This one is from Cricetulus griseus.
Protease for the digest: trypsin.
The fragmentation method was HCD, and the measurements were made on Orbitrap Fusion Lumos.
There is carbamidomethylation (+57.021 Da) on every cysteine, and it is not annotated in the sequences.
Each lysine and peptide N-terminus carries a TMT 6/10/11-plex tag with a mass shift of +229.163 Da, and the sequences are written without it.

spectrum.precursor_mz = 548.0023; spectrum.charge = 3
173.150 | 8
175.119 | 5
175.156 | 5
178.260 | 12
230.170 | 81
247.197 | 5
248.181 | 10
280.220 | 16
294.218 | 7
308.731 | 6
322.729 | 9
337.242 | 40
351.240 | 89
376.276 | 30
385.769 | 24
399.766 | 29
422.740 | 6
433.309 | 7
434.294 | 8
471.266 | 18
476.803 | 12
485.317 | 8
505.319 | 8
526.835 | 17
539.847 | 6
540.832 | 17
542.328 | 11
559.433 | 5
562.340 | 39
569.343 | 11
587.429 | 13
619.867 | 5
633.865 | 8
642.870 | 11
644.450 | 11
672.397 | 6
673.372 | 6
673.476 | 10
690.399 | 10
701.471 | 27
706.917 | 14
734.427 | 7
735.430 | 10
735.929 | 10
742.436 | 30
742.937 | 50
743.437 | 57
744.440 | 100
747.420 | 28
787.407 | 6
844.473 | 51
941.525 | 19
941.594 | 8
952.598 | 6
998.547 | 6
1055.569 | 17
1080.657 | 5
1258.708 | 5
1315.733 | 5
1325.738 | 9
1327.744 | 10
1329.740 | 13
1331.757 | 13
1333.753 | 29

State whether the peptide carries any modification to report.
Nope.

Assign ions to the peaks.
whole tag 230.170 | b1²⁺ 294.218 | b2²⁺ 322.729 | b3²⁺ 351.240 | y1 376.276 | b4²⁺ 399.766 | y6²⁺ 422.740 | y7²⁺ 471.266 | b6²⁺ 476.803 | y2 505.319 | b7²⁺ 540.832 | parent-NH3³⁺ 542.328 | a1 559.433 | y3 562.340 | b8²⁺ 569.343 | b1 587.429 | b9²⁺ 633.865 | b2 644.450 | y4-NH3 673.372 | a3 673.476 | y4 690.399 | b3 701.471 | y5 747.420 | y6 844.473 | y7 941.525 | b6 952.598 | y8 998.547 | y9 1055.569 | b7 1080.657

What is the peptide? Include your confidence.
KGGPPGQGEK (99%)